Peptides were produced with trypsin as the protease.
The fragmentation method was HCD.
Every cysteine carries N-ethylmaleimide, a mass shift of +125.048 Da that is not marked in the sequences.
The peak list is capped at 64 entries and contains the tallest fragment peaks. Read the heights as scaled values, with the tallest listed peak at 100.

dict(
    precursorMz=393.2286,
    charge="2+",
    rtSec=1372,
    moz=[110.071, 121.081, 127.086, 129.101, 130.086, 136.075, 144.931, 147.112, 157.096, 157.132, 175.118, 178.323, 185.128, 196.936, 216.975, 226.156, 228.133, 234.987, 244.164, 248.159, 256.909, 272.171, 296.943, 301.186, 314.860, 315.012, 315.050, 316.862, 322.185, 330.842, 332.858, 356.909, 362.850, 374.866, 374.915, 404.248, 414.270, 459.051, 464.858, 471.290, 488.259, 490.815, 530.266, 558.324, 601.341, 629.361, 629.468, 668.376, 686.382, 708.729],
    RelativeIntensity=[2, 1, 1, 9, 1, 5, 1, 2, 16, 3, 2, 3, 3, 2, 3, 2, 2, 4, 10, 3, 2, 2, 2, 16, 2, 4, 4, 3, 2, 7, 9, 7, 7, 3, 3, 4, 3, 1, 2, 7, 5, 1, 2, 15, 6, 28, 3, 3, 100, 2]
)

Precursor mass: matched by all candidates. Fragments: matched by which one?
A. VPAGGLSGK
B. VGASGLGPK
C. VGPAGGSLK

The answer is B.

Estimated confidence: very high
Assigned peaks: 686.382: y8; 629.361: y7; 301.186: y3; 157.096: b2; 558.324: y6; 244.164: y2; 129.101: a2; 471.290: y5; 668.376: y8-H2O; 414.270: y4; 147.112: y1; 228.133: b3; 226.156: y2-H2O; 130.086: y1-NH3